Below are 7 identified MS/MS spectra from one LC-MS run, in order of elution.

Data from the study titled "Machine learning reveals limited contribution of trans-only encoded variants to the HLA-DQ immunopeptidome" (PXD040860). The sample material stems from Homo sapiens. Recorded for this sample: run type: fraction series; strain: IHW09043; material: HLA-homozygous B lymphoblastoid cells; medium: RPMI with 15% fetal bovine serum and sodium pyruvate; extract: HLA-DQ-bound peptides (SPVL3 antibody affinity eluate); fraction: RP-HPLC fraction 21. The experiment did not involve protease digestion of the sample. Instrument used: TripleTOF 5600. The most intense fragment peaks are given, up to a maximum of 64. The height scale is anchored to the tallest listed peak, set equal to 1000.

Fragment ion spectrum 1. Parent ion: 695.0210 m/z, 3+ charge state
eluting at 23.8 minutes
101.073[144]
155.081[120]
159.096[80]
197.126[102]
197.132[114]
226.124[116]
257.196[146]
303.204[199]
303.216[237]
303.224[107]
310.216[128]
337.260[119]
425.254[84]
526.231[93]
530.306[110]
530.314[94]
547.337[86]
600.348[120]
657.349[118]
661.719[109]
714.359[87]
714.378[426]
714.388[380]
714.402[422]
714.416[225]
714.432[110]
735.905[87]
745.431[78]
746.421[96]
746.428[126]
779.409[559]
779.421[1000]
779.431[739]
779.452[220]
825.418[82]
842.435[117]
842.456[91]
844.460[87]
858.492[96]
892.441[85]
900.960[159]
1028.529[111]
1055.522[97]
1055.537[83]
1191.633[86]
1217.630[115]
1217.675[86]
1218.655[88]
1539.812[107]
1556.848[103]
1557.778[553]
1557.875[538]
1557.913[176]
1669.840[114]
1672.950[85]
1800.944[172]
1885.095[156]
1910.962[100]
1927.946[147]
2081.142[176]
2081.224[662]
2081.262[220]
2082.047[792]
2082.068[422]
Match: GPQQDPRLYWQGGPALGRS
Posterior probability: 0.90
Other possibilities: nothing close
Assignments:
101.073[144] "?"
155.081[120] "b2+"
159.096[80] "?"
197.126[102] "?"
197.132[114] "?"
226.124[116] "?"
257.196[146] "?"
303.204[199] "?"
303.216[237] "?"
303.224[107] "?"
310.216[128] "?"
337.260[119] "?"
425.254[84] "?"
526.231[93] "b5+"
530.306[110] "internal PRLY"
530.314[94] "?"
547.337[86] "?"
600.348[120] "y6+"
657.349[118] "?"
661.719[109] "?"
714.359[87] "?"
714.378[426] "?"
714.388[380] "y8+"
714.402[422] "?"
714.416[225] "?"
714.432[110] "?"
735.905[87] "?"
745.431[78] "?"
746.421[96] "?"
746.428[126] "?"
779.409[559] "?"
779.421[1000] "y14++"
779.431[739] "?"
779.452[220] "?"
825.418[82] "y9-NH3+"
842.435[117] "?"
842.456[91] "y9+"
844.460[87] "?"
858.492[96] "?"
892.441[85] "y16-NH3++"
900.960[159] "y16++"
1028.529[111] "y10+"
1055.522[97] "b9+"
1055.537[83] "?"
1191.633[86] "?"
1217.630[115] "?"
1217.675[86] "?"
1218.655[88] "?"
1539.812[107] "y14-H2O+"
1556.848[103] "?"
1557.778[553] "?"
1557.875[538] "?"
1557.913[176] "?"
1669.840[114] "?"
1672.950[85] "?"
1800.944[172] "y16+"
1885.095[156] "?"
1910.962[100] "y17-H2O+"
1927.946[147] "?"
2081.142[176] "?"
2081.224[662] "?"
2081.262[220] "?"
2082.047[792] "?"
2082.068[422] "?"

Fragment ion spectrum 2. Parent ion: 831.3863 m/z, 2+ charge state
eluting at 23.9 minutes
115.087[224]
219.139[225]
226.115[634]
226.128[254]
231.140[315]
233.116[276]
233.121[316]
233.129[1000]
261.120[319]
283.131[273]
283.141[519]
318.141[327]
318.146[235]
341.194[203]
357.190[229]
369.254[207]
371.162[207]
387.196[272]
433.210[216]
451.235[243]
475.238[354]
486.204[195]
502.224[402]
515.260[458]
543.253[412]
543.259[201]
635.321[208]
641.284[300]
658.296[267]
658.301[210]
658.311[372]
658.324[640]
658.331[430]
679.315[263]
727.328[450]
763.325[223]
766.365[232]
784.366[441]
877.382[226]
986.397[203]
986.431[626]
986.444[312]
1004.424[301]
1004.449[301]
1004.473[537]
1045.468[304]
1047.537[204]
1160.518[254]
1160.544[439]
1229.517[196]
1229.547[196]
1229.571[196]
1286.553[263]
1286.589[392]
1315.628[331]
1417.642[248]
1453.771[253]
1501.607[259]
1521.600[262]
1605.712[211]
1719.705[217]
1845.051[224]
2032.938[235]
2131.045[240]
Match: GPSPYPQGGYPQGPYP
Posterior probability: 0.90
Other possibilities: nothing close
Assignments:
115.087[224] "?"
219.139[225] "?"
226.115[634] "?"
226.128[254] "?"
231.140[315] "?"
233.116[276] "?"
233.121[316] "?"
233.129[1000] "?"
261.120[319] "?"
283.131[273] "?"
283.141[519] "internal PQG"
318.141[327] "?"
318.146[235] "internal GYP"
341.194[203] "?"
357.190[229] "?"
369.254[207] "?"
371.162[207] "?"
387.196[272] "?"
433.210[216] "y4+"
451.235[243] "?"
475.238[354] "?"
486.204[195] "?"
502.224[402] "b5+"
515.260[458] "?"
543.253[412] "?"
543.259[201] "internal PYPQG"
635.321[208] "?"
641.284[300] "?"
658.296[267] "?"
658.301[210] "?"
658.311[372] "?"
658.324[640] "y6+"
658.331[430] "?"
679.315[263] "?"
727.328[450] "?"
763.325[223] "?"
766.365[232] "b8-H2O+"
784.366[441] "b8+"
877.382[226] "?"
986.397[203] "?"
986.431[626] "b10-H2O+"
986.444[312] "?"
1004.424[301] "?"
1004.449[301] "b10+"
1004.473[537] "?"
1045.468[304] "?"
1047.537[204] "?"
1160.518[254] "?"
1160.544[439] "y11+"
1229.517[196] "?"
1229.547[196] "b12+"
1229.571[196] "?"
1286.553[263] "?"
1286.589[392] "b13+"
1315.628[331] "?"
1417.642[248] "?"
1453.771[253] "?"
1501.607[259] "?"
1521.600[262] "?"
1605.712[211] "?"
1719.705[217] "?"
1845.051[224] "?"
2032.938[235] "?"
2131.045[240] "?"

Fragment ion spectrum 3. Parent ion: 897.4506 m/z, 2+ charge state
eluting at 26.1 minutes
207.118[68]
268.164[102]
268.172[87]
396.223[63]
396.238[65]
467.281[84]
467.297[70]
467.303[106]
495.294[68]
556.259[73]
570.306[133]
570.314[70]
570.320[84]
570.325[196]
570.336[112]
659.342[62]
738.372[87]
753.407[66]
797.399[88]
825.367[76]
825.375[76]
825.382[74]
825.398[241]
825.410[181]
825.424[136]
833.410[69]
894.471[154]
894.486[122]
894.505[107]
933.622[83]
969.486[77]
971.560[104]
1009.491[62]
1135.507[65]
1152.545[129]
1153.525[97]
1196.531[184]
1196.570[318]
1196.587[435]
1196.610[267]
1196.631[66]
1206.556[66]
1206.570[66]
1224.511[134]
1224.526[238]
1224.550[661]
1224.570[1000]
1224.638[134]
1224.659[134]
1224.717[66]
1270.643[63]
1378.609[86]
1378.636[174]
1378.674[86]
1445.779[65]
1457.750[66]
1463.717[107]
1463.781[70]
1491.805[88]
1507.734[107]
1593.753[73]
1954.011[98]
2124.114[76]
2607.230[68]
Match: [Acetyl]-MEPRPTAPSSGAPGLAGVG
Posterior probability: 0.90
Other possibilities: nothing close
Assignments:
207.118[68] "?"
268.164[102] "internal PGL"
268.172[87] "?"
396.223[63] "internal PGLAG"
396.238[65] "?"
467.281[84] "?"
467.297[70] "?"
467.303[106] "?"
495.294[68] "internal PGLAGV"
556.259[73] "b4+"
570.306[133] "?"
570.314[70] "?"
570.320[84] "?"
570.325[196] "y7+"
570.336[112] "?"
659.342[62] "?"
738.372[87] "?"
753.407[66] "?"
797.399[88] "a7+"
825.367[76] "?"
825.375[76] "?"
825.382[74] "?"
825.398[241] "b7+"
825.410[181] "?"
825.424[136] "?"
833.410[69] "?"
894.471[154] "?"
894.486[122] "?"
894.505[107] "?"
933.622[83] "?"
969.486[77] "y12+"
971.560[104] "?"
1009.491[62] "b9+"
1135.507[65] "b11-H2O+"
1152.545[129] "?"
1153.525[97] "b11+"
1196.531[184] "?"
1196.570[318] "a12+"
1196.587[435] "?"
1196.610[267] "?"
1196.631[66] "?"
1206.556[66] "b12-H2O+"
1206.570[66] "?"
1224.511[134] "?"
1224.526[238] "?"
1224.550[661] "?"
1224.570[1000] "b12+"
1224.638[134] "?"
1224.659[134] "?"
1224.717[66] "?"
1270.643[63] "?"
1378.609[86] "?"
1378.636[174] "b14+"
1378.674[86] "?"
1445.779[65] "?"
1457.750[66] "?"
1463.717[107] "?"
1463.781[70] "?"
1491.805[88] "y17+"
1507.734[107] "?"
1593.753[73] "?"
1954.011[98] "?"
2124.114[76] "?"
2607.230[68] "?"

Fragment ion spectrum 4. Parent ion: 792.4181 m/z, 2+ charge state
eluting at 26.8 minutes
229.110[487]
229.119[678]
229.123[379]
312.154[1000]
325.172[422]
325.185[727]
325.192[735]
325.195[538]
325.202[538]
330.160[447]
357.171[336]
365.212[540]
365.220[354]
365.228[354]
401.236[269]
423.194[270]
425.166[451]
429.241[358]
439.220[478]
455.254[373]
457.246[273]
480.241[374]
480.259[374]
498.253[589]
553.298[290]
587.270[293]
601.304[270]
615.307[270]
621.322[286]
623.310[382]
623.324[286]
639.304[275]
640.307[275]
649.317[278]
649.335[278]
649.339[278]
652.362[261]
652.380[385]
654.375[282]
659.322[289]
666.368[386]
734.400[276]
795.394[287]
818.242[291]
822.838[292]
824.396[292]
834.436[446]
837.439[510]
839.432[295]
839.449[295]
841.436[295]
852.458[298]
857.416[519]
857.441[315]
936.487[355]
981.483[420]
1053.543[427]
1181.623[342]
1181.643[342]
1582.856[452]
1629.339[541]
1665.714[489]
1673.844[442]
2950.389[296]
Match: VTEVSVGANPVQVEVG
Posterior probability: 0.90
Other possibilities: nothing close
Assignments:
229.110[487] "?"
229.119[678] "?"
229.123[379] "?"
312.154[1000] "b3-H2O+"
325.172[422] "?"
325.185[727] "?"
325.192[735] "?"
325.195[538] "?"
325.202[538] "?"
330.160[447] "b3+"
357.171[336] "?"
365.212[540] "?"
365.220[354] "?"
365.228[354] "?"
401.236[269] "a4+"
423.194[270] "?"
425.166[451] "?"
429.241[358] "b4+"
439.220[478] "?"
455.254[373] "?"
457.246[273] "?"
480.241[374] "?"
480.259[374] "?"
498.253[589] "b5-H2O+"
553.298[290] "?"
587.270[293] "?"
601.304[270] "?"
615.307[270] "?"
621.322[286] "?"
623.310[382] "?"
623.324[286] "?"
639.304[275] "?"
640.307[275] "?"
649.317[278] "?"
649.335[278] "?"
649.339[278] "?"
652.362[261] "?"
652.380[385] "?"
654.375[282] "?"
659.322[289] "?"
666.368[386] "?"
734.400[276] "?"
795.394[287] "?"
818.242[291] "?"
822.838[292] "?"
824.396[292] "?"
834.436[446] "?"
837.439[510] "?"
839.432[295] "b9-H2O+"
839.449[295] "?"
841.436[295] "y8+"
852.458[298] "?"
857.416[519] "?"
857.441[315] "b9+"
936.487[355] "b10-H2O+"
981.483[420] "?"
1053.543[427] "b11+"
1181.623[342] "b12+"
1181.643[342] "?"
1582.856[452] "?"
1629.339[541] "?"
1665.714[489] "?"
1673.844[442] "?"
2950.389[296] "?"

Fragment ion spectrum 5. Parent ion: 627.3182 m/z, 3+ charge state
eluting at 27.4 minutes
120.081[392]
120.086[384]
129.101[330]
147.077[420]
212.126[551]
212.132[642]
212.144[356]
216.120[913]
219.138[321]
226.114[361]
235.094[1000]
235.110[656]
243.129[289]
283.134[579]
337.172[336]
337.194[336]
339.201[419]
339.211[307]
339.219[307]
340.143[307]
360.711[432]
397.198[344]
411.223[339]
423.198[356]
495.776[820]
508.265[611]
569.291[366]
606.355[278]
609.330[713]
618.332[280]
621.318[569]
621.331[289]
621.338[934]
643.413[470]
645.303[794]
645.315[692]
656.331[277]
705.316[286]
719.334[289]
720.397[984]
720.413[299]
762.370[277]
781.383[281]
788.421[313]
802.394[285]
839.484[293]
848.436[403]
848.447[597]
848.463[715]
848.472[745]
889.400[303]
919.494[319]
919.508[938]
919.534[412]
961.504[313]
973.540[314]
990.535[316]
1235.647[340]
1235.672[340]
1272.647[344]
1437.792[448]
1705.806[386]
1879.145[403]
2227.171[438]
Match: NPAPQIVQAASSAPALETD
Posterior probability: 0.90
Other possibilities: nothing close
Assignments:
120.081[392] "?"
120.086[384] "?"
129.101[330] "?"
147.077[420] "?"
212.126[551] "?"
212.132[642] "?"
212.144[356] "?"
216.120[913] "?"
219.138[321] "?"
226.114[361] "?"
235.094[1000] "y2+"
235.110[656] "?"
243.129[289] "?"
283.134[579] "?"
337.172[336] "?"
337.194[336] "?"
339.201[419] "internal PQI"
339.211[307] "?"
339.219[307] "?"
340.143[307] "?"
360.711[432] "?"
397.198[344] "?"
411.223[339] "internal PALE"
423.198[356] "?"
495.776[820] "?"
508.265[611] "?"
569.291[366] "?"
606.355[278] "?"
609.330[713] "?"
618.332[280] "?"
621.318[569] "precursor-H2O+++"
621.331[289] "?"
621.338[934] "b6+"
643.413[470] "?"
645.303[794] "?"
645.315[692] "y6+"
656.331[277] "?"
705.316[286] "?"
719.334[289] "?"
720.397[984] "b7+"
720.413[299] "?"
762.370[277] "?"
781.383[281] "?"
788.421[313] "?"
802.394[285] "?"
839.484[293] "?"
848.436[403] "?"
848.447[597] "?"
848.463[715] "b8+"
848.472[745] "?"
889.400[303] "?"
919.494[319] "b9+"
919.508[938] "?"
919.534[412] "?"
961.504[313] "?"
973.540[314] "?"
990.535[316] "b10+"
1235.647[340] "b13+"
1235.672[340] "?"
1272.647[344] "?"
1437.792[448] "?"
1705.806[386] "?"
1879.145[403] "?"
2227.171[438] "?"

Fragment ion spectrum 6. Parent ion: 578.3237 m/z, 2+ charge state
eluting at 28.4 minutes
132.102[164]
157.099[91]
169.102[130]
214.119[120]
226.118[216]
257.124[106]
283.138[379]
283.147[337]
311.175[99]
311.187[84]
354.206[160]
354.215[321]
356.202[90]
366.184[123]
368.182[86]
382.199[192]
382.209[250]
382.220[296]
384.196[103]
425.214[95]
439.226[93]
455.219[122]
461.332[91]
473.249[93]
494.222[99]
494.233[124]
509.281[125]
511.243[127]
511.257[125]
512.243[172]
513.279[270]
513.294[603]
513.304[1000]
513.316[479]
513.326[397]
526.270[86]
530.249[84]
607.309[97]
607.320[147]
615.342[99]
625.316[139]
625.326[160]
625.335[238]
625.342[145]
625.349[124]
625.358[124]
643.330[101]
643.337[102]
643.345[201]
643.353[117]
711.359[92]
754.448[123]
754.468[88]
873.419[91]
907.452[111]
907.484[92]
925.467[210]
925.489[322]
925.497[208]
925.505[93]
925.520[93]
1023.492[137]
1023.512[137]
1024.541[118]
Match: SSVGAAGIPAGGVL
Posterior probability: 0.90
Other possibilities: nothing close
Assignments:
132.102[164] "y1+"
157.099[91] "?"
169.102[130] "?"
214.119[120] "internal GGV"
226.118[216] "internal PAG"
257.124[106] "internal GAAG"
283.138[379] "internal PAGG"
283.147[337] "?"
311.175[99] "?"
311.187[84] "?"
354.206[160] "?"
354.215[321] "?"
356.202[90] "?"
366.184[123] "?"
368.182[86] "?"
382.199[192] "?"
382.209[250] "internal PAGGV"
382.220[296] "?"
384.196[103] "?"
425.214[95] "?"
439.226[93] "?"
455.219[122] "b6-H2O+"
461.332[91] "?"
473.249[93] "?"
494.222[99] "?"
494.233[124] "?"
509.281[125] "?"
511.243[127] "?"
511.257[125] "?"
512.243[172] "b7-H2O+"
513.279[270] "?"
513.294[603] "?"
513.304[1000] "y6+"
513.316[479] "?"
513.326[397] "?"
526.270[86] "?"
530.249[84] "b7+"
607.309[97] "?"
607.320[147] "?"
615.342[99] "a8+"
625.316[139] "?"
625.326[160] "b8-H2O+"
625.335[238] "?"
625.342[145] "?"
625.349[124] "?"
625.358[124] "?"
643.330[101] "?"
643.337[102] "b8+"
643.345[201] "?"
643.353[117] "?"
711.359[92] "?"
754.448[123] "y9+"
754.468[88] "?"
873.419[91] "?"
907.452[111] "b12-H2O+"
907.484[92] "?"
925.467[210] "b12+"
925.489[322] "?"
925.497[208] "?"
925.505[93] "?"
925.520[93] "?"
1023.492[137] "?"
1023.512[137] "?"
1024.541[118] "b13+"

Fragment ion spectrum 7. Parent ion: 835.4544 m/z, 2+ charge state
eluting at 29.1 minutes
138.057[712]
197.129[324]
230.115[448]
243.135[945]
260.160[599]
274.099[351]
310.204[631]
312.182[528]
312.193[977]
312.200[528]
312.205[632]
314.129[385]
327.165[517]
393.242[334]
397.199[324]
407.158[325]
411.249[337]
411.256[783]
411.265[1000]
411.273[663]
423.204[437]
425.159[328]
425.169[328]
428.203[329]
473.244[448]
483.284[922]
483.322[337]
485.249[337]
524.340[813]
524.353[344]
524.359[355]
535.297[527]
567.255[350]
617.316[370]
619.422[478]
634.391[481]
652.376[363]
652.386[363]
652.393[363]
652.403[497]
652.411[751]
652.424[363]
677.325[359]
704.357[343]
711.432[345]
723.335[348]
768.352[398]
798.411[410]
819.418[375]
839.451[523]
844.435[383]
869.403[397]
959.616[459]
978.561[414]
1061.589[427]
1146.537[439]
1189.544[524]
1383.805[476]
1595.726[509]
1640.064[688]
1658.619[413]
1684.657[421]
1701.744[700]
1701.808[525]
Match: TPIVIQPASATETTQL
Posterior probability: 0.90
Other possibilities: nothing close
Assignments:
138.057[712] "?"
197.129[324] "?"
230.115[448] "internal ASA"
243.135[945] "y2-NH3+"
260.160[599] "y2+"
274.099[351] "?"
310.204[631] "?"
312.182[528] "?"
312.193[977] "b3+"
312.200[528] "?"
312.205[632] "?"
314.129[385] "?"
327.165[517] "internal PASA"
393.242[334] "b4-H2O+"
397.199[324] "?"
407.158[325] "?"
411.249[337] "?"
411.256[783] "b4+"
411.265[1000] "?"
411.273[663] "?"
423.204[437] "?"
425.159[328] "?"
425.169[328] "?"
428.203[329] "?"
473.244[448] "?"
483.284[922] "?"
483.322[337] "?"
485.249[337] "?"
524.340[813] "b5+"
524.353[344] "?"
524.359[355] "?"
535.297[527] "?"
567.255[350] "?"
617.316[370] "?"
619.422[478] "?"
634.391[481] "b6-H2O+"
652.376[363] "?"
652.386[363] "?"
652.393[363] "?"
652.403[497] "b6+"
652.411[751] "?"
652.424[363] "?"
677.325[359] "?"
704.357[343] "?"
711.432[345] "?"
723.335[348] "?"
768.352[398] "?"
798.411[410] "?"
819.418[375] "?"
839.451[523] "?"
844.435[383] "?"
869.403[397] "?"
959.616[459] "?"
978.561[414] "b10+"
1061.589[427] "b11-H2O+"
1146.537[439] "?"
1189.544[524] "?"
1383.805[476] "?"
1595.726[509] "?"
1640.064[688] "?"
1658.619[413] "?"
1684.657[421] "?"
1701.744[700] "?"
1701.808[525] "?"